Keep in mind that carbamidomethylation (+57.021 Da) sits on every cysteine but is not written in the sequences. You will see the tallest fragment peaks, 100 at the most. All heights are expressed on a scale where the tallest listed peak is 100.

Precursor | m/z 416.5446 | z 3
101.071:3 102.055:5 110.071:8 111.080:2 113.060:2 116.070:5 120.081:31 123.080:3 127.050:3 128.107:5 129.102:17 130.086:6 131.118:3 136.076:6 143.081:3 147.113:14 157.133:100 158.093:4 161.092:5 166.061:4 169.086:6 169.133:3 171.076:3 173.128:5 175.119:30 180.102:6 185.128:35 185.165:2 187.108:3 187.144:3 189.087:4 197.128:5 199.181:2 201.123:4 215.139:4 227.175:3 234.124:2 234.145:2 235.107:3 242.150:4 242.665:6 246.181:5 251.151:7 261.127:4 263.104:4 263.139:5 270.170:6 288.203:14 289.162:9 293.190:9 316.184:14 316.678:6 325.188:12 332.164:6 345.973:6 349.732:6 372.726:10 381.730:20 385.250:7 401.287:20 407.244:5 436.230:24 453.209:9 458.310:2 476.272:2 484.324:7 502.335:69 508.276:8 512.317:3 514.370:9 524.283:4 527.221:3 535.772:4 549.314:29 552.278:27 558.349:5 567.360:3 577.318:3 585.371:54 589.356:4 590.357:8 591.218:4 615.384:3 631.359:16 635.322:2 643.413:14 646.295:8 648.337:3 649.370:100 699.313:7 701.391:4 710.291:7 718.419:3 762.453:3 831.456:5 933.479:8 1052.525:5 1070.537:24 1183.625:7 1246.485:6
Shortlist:
1. IHSDVM[Oxidation]LFNR 0.99
PTMs: oxidation on M6; Chemical formula: C54H86N16O16S; Theoretical neutral mass: 1246.6128 Da; Matched intensity: 21%; Bonds covered: 7 of 9; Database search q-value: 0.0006; Observed mass: 1246.612 Da
Interpreted peaks:
* 120.081 = immonium F
* 175.119 = y1
* 549.314 = y4
* 552.278 = b5
* 1070.537 = y9-CH4SO
* 436.230 = y3
* 289.162 = y2
* 453.209 = b4
* 933.479 = y8-CH4SO
* 110.071 = immonium H
* 251.151 = b2
* 699.313 = b6
* 524.283 = a5
* 158.093 = y1-NH3

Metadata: Sample from Nicotiana benthamiana. Conditions of this sample: material: leaf nuclear fractions and isolated Cajal bodies; extract: fluorescence-activated sorted nuclei and particles, crosslink reversed; method: label-free, Orbitrap Exploris 480, top20 HCD; pooled peak list. Proteins were cut into peptides with trypsin. Fragment m/z values are singly charged equivalents where a charge could be assigned, and as recorded otherwise.